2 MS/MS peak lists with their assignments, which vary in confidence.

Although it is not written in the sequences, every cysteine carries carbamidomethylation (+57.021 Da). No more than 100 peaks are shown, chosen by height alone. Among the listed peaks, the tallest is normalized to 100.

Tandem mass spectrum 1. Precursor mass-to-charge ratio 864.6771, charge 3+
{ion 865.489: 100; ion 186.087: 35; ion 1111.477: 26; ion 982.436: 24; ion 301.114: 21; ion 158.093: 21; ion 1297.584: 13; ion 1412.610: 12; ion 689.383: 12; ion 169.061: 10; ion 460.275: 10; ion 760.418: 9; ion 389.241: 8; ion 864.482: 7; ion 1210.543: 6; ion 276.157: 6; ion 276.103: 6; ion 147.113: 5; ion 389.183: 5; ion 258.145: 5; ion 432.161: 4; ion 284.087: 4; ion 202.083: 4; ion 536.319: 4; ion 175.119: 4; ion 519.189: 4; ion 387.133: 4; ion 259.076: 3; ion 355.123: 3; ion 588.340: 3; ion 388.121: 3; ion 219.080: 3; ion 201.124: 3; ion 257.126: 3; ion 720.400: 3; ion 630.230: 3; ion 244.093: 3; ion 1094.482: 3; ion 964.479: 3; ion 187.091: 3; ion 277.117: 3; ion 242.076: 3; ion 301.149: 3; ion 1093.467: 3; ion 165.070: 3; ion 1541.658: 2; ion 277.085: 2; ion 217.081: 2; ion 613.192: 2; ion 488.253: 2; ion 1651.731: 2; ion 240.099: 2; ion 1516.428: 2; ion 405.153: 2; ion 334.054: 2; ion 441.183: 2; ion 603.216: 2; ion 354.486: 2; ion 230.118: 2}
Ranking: unassigned

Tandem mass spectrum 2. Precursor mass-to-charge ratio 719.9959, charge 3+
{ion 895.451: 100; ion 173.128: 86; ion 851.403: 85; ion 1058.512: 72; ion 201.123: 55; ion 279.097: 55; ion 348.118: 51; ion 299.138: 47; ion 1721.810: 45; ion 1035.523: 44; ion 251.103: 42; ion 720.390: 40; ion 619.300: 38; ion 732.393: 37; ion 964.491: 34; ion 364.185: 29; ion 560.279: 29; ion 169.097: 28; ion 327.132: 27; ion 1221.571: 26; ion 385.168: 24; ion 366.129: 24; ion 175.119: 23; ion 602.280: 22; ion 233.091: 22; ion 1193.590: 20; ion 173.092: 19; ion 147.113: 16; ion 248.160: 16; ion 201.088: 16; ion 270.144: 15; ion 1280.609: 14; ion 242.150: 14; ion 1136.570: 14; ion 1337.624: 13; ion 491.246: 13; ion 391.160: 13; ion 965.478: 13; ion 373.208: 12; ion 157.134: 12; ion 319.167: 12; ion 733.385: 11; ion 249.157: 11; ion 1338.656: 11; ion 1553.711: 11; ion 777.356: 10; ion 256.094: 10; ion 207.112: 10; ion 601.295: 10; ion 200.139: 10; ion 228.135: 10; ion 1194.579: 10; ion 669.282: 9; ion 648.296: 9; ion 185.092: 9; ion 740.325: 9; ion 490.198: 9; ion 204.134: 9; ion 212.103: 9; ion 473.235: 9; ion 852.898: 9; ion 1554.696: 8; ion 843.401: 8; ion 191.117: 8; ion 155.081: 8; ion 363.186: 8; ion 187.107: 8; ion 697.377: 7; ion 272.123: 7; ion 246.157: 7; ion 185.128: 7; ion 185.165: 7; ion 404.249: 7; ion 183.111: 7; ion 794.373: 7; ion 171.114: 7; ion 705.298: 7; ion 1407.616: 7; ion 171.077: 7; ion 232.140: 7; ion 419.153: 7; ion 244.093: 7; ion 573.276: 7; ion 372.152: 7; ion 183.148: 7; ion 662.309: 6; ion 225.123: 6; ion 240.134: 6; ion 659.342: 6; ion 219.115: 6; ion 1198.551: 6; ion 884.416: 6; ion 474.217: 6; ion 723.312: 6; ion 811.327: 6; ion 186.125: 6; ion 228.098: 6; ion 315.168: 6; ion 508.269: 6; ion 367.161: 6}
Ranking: no reliable match

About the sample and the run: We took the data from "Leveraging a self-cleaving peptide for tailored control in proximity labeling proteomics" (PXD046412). The sample was sourced from Homo sapiens. Protease: trypsin. Acquisition instrument: Q Exactive HF. Note that fragments of known charge are reported as if singly charged.